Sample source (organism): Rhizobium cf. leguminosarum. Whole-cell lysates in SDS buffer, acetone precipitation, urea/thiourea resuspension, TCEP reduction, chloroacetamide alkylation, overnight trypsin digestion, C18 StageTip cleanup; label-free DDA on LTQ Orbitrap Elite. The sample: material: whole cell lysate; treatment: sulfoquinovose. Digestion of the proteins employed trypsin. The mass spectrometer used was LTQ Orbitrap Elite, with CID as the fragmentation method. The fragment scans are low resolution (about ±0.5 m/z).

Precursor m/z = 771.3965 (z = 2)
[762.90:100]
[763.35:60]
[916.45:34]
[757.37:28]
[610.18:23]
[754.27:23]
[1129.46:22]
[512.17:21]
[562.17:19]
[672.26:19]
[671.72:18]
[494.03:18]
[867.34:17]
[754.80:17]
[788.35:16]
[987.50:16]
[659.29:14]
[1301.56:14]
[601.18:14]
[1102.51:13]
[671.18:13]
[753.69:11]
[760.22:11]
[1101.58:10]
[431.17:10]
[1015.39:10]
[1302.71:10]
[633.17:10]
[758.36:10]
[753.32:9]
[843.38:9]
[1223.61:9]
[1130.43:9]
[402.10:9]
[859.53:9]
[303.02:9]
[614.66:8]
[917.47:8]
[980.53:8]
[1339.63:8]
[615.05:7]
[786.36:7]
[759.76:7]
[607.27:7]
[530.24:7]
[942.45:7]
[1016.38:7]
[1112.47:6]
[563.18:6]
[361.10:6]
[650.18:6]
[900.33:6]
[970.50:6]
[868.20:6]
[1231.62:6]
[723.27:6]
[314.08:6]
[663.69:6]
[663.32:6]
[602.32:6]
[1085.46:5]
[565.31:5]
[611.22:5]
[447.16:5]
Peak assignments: y5 447.16, y6 562.17, y7 633.17, y9 843.38, y10 900.33, y11 1015.39, y12 1129.46, y12^2 565.31, b3 314.08, b10 980.53, b13 1223.61, y12-17 1112.47, a15 1339.63, prec-17^2 763.35, y6 isotope 563.18, y11 isotope 1016.38, y12 isotope 1130.43
ID: TVLVNDGPLAN(deam)GASGR [high, 95%]
Modified residues: deamidation on N11
Formula: C64H108N20O24
Matched intensity: 24%
Source protein: D-amino-acid oxidase (A4A59_22210, A0A154IHQ8)
Observed mass: 1540.778 Da
Order not fixed by the main ion series: T1-L3, P8-L9, G12-A13, S14-R16